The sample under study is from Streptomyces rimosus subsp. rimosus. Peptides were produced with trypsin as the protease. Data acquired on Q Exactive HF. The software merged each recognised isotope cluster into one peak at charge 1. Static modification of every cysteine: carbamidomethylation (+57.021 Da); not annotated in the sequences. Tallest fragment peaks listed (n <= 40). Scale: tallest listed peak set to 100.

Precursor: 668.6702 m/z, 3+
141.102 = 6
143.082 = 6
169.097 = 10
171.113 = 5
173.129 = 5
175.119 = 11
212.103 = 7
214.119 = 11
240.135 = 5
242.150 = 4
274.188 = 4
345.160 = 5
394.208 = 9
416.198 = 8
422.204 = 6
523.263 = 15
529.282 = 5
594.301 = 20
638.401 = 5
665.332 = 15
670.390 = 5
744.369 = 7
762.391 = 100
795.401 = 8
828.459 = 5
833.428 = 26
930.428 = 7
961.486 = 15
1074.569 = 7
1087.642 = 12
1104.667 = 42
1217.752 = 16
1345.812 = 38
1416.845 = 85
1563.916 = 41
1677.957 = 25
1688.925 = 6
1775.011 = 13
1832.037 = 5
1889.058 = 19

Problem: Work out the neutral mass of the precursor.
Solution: In daltons, 2002.989, from (m/z − 1.00728) × 3.

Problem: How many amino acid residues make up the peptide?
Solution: 22 residues.

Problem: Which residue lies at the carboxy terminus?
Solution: Arginine [R].

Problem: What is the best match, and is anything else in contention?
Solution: AAAMALSGAGEIQAPAAGAYGR, near certain, 99%

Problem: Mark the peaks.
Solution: 175.12 (y1), 523.26 (y5), 594.30 (y6), 665.33 (y7), 762.39 (y8), 833.43 (y9), 961.49 (y10), 1074.57 (y11), 143.08 (b2), 214.12 (b3), 345.16 (b4), 416.20 (b5), 529.28 (b6), 744.37 (b9), 930.43 (b11), 141.10 (int AP-CO), 169.10 (int AP), 240.14 (int APA), 242.15 (int IQ)

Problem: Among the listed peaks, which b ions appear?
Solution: b2, b3, b4, b5, b6, b9 and b11.

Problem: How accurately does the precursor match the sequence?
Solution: The calculated value is m/z 668.6704, and the resulting error is -0.3 ppm.

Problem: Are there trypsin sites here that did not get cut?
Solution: Zero missed sites.